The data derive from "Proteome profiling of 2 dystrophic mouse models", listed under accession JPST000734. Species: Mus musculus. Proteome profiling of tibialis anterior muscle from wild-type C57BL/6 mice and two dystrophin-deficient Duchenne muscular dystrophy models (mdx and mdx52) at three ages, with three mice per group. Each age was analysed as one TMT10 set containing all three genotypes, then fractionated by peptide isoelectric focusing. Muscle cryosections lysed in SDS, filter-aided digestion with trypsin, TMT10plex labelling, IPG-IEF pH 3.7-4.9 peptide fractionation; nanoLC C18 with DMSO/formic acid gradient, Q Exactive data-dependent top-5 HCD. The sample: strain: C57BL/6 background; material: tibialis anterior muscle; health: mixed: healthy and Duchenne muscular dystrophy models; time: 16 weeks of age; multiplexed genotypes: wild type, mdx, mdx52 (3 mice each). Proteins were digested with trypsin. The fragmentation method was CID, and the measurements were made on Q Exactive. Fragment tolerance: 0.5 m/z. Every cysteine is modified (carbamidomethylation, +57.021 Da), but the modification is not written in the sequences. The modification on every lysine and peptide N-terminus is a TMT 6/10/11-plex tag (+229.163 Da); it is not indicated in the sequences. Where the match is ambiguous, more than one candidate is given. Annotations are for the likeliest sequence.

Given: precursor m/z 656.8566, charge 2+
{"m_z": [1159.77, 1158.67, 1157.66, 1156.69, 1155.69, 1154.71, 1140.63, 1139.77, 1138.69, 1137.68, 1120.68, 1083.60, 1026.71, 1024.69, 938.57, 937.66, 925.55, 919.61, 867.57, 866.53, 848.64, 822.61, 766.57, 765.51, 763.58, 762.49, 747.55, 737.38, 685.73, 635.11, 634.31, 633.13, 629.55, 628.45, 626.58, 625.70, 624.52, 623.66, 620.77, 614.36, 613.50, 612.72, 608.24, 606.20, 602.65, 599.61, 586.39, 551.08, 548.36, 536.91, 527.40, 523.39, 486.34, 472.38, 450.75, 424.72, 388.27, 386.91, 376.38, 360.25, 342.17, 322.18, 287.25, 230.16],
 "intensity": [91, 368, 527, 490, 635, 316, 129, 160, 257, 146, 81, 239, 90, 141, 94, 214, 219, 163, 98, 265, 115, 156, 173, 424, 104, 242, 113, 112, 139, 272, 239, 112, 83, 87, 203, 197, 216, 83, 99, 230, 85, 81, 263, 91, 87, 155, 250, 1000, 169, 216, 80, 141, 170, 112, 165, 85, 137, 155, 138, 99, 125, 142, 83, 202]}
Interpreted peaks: b1 287.25, a2 360.25, y3 376.38, b2 388.27, a3 523.39, y5 548.36, b4-H2O 634.31, b5-H2O 747.55, y7 762.49, y7 isotope 763.58, b5 765.51, b5 isotope 766.57, b6 866.53, b6 isotope 867.57, b7-H2O 919.61, y8 925.55, b7 937.66, b7 isotope 938.57, b8 1024.69, y9 1026.71, b9-H2O 1120.68, b9 1138.69, b9 isotope 1139.77
Best candidate: GTYTITASNR (prob. 99%)
Modified residues: only the fixed ones; Chemical formula: C53[13C]4H94N15[15N]O19; Intensity explained: 31%; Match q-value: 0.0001; Precursor neutral mass: 1311.699 Da; Residues the ladder does not order: T4-I5